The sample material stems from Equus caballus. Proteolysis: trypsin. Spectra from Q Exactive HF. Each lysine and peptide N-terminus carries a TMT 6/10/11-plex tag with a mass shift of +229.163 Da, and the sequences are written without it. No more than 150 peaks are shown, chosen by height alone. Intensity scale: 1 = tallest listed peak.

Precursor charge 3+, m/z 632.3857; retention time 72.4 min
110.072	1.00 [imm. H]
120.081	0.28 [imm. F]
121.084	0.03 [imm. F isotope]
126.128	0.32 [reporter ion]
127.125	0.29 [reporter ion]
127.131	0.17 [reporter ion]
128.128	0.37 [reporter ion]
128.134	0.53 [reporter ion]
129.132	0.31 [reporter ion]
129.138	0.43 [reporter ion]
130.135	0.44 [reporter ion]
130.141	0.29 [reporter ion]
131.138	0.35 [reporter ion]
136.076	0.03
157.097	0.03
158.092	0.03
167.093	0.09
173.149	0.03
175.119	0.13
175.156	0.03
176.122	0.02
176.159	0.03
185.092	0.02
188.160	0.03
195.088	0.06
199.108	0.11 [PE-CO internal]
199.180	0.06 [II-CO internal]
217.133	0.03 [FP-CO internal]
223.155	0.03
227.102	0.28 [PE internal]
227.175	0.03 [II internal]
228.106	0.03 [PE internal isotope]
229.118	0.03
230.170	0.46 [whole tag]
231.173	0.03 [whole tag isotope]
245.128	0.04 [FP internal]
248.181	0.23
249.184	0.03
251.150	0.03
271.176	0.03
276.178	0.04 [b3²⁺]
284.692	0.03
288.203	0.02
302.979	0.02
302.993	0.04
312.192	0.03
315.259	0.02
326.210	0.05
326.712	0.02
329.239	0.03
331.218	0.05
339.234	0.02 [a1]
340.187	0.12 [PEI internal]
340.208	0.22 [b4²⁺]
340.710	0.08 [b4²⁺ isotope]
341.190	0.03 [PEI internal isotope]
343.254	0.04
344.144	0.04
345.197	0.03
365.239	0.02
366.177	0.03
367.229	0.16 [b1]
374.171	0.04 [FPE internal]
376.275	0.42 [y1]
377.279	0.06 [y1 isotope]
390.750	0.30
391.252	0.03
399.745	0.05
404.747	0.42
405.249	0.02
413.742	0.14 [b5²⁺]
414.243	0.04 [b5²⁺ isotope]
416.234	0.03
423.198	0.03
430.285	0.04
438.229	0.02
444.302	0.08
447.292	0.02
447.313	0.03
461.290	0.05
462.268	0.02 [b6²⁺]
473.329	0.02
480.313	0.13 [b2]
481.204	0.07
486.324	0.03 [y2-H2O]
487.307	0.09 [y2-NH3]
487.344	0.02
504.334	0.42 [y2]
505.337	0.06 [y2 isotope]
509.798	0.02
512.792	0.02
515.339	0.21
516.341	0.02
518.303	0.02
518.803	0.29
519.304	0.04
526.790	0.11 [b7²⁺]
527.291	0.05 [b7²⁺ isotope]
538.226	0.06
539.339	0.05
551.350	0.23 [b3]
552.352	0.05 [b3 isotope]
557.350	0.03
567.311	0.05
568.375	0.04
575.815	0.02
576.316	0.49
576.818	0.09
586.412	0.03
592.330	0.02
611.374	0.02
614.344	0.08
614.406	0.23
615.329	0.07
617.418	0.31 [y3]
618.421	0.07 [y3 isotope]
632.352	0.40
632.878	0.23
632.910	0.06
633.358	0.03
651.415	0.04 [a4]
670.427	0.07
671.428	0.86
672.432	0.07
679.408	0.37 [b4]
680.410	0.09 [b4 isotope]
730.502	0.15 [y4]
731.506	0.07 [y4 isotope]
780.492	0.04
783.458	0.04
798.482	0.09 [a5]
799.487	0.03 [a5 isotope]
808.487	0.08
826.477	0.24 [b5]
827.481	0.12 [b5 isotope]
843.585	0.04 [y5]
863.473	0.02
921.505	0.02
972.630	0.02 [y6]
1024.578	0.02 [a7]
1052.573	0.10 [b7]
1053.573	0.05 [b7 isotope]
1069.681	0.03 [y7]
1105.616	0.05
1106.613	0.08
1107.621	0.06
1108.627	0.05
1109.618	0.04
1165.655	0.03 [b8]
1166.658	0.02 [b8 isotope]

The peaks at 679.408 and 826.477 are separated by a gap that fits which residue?
Observed 147.069, residue mass 147.068, matched to phenylalanine (F).

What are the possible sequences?
HLAQFPEIIIQK - high, 99%

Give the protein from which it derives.
Platelet endothelial cell adhesion molecule (B1MV75), residues 262 to 273; it is shared, with other genes numbering 2.

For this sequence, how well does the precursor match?
The theoretical m/z is 632.3888, which gives an error of -4.9 ppm.

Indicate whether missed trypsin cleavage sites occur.
Missed cleavages: none.